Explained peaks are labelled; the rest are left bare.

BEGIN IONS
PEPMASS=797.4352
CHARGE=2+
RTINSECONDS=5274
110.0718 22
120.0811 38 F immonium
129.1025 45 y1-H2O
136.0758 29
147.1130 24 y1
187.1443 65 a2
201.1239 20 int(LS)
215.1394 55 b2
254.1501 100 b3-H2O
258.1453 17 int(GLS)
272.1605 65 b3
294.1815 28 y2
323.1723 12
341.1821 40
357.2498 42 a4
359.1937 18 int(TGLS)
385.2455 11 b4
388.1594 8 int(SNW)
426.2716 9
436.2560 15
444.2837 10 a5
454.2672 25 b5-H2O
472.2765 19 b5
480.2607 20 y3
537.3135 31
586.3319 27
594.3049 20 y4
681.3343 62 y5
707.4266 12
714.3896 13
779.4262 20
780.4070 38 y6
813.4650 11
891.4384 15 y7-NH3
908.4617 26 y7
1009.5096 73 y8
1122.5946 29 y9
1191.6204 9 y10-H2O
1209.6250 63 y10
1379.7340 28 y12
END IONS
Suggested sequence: ITGLSLTQVSNWFK
Estimated confidence: almost certain
Chemical formula: C74H116N18O21 | Monoisotopic mass: 1592.8562 Da | Error: -0.2 ppm | Explained intensity: 80% | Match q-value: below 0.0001 | Order taken from the database: I1-T2

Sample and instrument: Origin (species): Mus musculus. Experimental condition: material: nuclear extract; extract: GFP-trap immunoprecipitate. Digest: trypsin. The measurements used Q Exactive HF-X as the mass spectrometer and HCD for fragmentation.